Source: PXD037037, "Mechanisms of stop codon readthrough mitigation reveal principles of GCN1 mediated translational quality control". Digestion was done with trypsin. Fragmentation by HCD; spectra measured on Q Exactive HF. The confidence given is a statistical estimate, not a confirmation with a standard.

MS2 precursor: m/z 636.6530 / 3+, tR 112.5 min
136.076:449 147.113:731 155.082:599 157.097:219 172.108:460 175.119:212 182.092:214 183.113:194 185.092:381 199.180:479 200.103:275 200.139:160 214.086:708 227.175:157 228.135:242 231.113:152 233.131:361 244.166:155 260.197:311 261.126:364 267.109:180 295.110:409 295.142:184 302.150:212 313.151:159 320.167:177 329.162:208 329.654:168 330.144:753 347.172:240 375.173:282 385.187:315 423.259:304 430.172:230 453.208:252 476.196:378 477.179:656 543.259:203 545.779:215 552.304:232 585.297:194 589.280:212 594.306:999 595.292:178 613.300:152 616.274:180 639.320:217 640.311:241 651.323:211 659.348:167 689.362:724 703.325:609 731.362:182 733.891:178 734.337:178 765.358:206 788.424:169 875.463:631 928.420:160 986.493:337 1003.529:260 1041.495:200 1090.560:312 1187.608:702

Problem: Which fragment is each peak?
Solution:
147.113	y1 +K
260.197	y2 +L
423.259	y3 +Y
552.304	y4 +E
689.362	y5 +H
875.463	y7 +SV
1003.529	y8 +Q
1090.560	y9 +S
545.779	y9++
1187.608	y10 +P
594.306	y10++
651.323	y11++ +N
200.103	b2 +QA
347.172	b3 +F
986.493	y8-NH3
585.297	y10-H2O++
182.092	b2-H2O
329.162	b3-H2O
330.144	b3-NH3
476.196	b4-H2O
477.179	b4-NH3
589.280	b5-H2O
703.325	b6-H2O
734.337	b13-H2O++
172.108	a2
157.097	int PS-CO
185.092	int PS
200.139	int LN-CO
228.135	int LN
233.131	int M(+15.99)L-CO
261.126	int M(+15.99)L
267.109	int HE
295.110	int FM(+15.99)
295.142	int PSQ-H2O
313.151	int PSQ
375.173	int M(+15.99)LN
430.172	int HEY
453.208	int SVHE
543.259	int HEYL
136.076	immonium Y

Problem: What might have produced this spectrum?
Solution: QAFM(+15.99)LNPSQSVHEYLK
Reliability: confident